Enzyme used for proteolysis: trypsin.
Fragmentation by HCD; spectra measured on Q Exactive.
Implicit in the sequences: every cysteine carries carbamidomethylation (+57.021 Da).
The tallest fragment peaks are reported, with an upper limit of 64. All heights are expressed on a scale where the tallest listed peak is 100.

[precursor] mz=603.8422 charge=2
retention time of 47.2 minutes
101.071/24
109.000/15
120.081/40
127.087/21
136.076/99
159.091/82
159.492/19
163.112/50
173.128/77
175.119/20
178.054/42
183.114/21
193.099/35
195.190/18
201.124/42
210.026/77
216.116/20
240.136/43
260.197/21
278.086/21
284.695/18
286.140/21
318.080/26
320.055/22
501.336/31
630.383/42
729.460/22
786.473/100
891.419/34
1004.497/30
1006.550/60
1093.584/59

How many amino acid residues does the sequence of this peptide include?
11 residues long.

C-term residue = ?
Lysine, symbol K.

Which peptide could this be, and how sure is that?
LSGYGVELQLK
Confidence: firm

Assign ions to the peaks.
m/z 786.473: y7
m/z 136.076: imm(Y)
m/z 173.128: a2
m/z 1006.550: y9
m/z 1093.584: y10
m/z 240.136: b3-H2O
m/z 630.383: y5
m/z 201.124: b2
m/z 501.336: y4
m/z 101.071: imm(Q)
m/z 729.460: y6
m/z 183.114: b2-H2O
m/z 286.140: internal GVE
m/z 260.197: y2

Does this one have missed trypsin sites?
None.

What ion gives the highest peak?
The annotation at m/z 786.473 is y7, which stands for the last 7 residues (GVELQLK), charge 1+.

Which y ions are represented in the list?
y2, y4, y5, y6, y7, y9 and y10.